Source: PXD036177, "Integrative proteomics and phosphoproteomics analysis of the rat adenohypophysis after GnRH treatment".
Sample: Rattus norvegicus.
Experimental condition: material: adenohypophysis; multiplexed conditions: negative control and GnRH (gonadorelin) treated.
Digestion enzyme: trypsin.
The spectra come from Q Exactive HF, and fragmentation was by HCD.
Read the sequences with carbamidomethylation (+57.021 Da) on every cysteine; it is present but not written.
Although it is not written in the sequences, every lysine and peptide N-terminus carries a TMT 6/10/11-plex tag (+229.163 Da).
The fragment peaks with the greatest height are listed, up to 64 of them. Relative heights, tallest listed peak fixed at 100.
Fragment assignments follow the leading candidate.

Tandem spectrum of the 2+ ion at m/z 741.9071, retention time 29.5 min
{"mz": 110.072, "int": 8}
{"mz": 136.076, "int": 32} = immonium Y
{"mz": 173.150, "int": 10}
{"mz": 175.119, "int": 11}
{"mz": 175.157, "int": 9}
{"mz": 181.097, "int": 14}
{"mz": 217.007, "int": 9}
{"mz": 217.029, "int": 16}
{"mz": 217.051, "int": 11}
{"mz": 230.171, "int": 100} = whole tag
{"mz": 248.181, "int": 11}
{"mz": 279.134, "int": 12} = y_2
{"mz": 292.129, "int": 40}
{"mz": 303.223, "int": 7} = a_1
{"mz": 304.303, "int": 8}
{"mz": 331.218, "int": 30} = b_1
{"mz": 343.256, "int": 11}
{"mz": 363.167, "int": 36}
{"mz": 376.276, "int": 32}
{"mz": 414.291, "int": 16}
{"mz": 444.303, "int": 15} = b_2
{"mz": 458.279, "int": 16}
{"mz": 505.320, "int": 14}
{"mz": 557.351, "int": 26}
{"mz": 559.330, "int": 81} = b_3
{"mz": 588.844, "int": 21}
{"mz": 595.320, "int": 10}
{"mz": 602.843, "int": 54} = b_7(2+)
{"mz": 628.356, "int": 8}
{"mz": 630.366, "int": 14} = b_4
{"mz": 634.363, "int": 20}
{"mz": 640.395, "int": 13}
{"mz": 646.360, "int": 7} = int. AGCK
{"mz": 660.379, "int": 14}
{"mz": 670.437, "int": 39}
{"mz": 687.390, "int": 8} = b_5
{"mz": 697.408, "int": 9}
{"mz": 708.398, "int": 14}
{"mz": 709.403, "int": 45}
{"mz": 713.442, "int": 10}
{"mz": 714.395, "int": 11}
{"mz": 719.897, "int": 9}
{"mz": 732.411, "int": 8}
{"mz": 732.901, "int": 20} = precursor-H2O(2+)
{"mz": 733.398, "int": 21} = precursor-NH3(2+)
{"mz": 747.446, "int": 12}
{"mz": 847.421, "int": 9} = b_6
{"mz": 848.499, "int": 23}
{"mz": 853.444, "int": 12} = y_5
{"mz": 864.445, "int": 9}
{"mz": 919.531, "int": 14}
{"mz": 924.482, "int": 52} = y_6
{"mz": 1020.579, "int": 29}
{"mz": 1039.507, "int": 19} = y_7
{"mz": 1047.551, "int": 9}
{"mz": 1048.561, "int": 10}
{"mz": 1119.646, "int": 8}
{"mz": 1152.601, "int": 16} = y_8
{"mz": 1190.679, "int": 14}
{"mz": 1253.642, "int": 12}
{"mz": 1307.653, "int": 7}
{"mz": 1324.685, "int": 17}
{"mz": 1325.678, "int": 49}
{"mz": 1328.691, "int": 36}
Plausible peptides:
1. TIDAGCKPY (prob. 99%)
Molecular formula: C60[13C]8H109N13[15N]2O19S | Theoretical neutral mass: 1481.7954 Da | Precursor mass error: +2.9 ppm | Explained intensity: 40% | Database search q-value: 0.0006 | Source protein: mitogen-activated protein kinase kinase (Map2k6, A0ABK0M3C5) | Position in protein: 212-220 | Protein's organism: Rattus norvegicus | Precursor neutral mass: 1481.800 Da | Specificity: one end was not made by the enzyme | Order taken from the database: P8-Y9